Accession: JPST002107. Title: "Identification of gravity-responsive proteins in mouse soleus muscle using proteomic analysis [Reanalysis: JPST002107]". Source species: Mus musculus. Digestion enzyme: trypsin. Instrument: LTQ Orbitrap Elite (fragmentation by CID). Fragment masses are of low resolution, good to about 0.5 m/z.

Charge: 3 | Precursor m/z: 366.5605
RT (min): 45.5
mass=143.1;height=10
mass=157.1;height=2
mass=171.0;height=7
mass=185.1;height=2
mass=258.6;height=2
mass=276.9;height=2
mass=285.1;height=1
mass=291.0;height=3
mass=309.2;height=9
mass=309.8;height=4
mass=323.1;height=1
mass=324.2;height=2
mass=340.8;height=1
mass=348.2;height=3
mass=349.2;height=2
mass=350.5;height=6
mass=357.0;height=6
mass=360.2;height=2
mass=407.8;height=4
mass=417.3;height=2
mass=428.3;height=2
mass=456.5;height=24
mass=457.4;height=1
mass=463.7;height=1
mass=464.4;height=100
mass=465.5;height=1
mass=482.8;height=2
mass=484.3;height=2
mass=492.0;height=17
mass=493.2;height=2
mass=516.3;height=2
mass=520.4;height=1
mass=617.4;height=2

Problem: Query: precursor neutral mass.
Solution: 1096.660 Da = 3 × (m/z − 1.00728).

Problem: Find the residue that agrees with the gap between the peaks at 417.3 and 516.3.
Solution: That is a gap of 99.0, so it matches valine (V) (residue mass 99.1).

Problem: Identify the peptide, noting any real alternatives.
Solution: GLLNAIVIRE
ID confidence: very strong

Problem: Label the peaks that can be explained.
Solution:
y3 +IRE	417.3
y4 +V	516.3
y7++ +NAI	407.8
y8++ +L	464.4
b2 +GL	171.0
a2	143.1

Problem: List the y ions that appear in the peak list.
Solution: y3, y4, y7 and y8.

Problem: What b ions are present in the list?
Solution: b2.

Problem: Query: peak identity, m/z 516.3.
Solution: Ion: y4. m/z: 516.3. Corresponds to the last 4 residues (VIRE), charge 1+.